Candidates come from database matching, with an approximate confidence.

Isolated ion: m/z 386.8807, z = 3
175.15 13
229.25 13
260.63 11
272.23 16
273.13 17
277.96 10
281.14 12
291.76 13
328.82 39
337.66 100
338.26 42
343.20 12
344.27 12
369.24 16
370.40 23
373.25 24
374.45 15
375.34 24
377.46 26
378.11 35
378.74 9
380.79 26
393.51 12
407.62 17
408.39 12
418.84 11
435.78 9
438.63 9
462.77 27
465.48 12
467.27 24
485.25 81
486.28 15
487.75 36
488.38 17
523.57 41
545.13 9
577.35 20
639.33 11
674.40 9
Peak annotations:
175.15	y1
260.63	y4++
272.23	y2
291.76	b5++
337.66	y6++
369.24	b3-NH3
373.25	y3
467.27	b4-H2O
485.25	b4
486.28	b4 iso1
577.35	y5
639.33	b6
674.40	y6
Shortlist:
  KEQVPGFTPR [confident]
PTMs: none; Mass error: +0.8 ppm; Share of listed intensity explained: 40%; Cleavages seen: 6 of 9; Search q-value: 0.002; Protein: C-1-tetrahydrofolate synthase, cytoplasmic (MTHFD1, P11586); Taxon: Homo sapiens; Neutral mass: 1157.620 Da; Termini: one end was not made by the enzyme; Order taken from the database: K1-V4

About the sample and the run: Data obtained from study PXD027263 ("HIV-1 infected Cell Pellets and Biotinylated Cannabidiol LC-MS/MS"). Source species: Homo sapiens. The study asks whether cannabidiol (CBD) acts on autophagy in HIV-1 infected myeloid cells. Lysates of HIV-1 infected U1 monocytes and PMA-differentiated U1 macrophages were pulled down with biotinylated CBD or D-biotin control on streptavidin beads, washed at low (TNE50) or high (TNE300) salt, and bound proteins were identified by LC-MS/MS. The sample: strain: U1 (HIV-1 infected promonocytic cell line); material: cell lysate, monocytes; treatment: D-biotin (control bait); extract: streptavidin pull-down, low salt wash (TNE50 + 0.1% NP40). The digestion used trypsin. The instrument in this experiment was Orbitrap Fusion; ions were fragmented by CID. Low-resolution MS/MS; allow 0.5 m/z on fragment masses.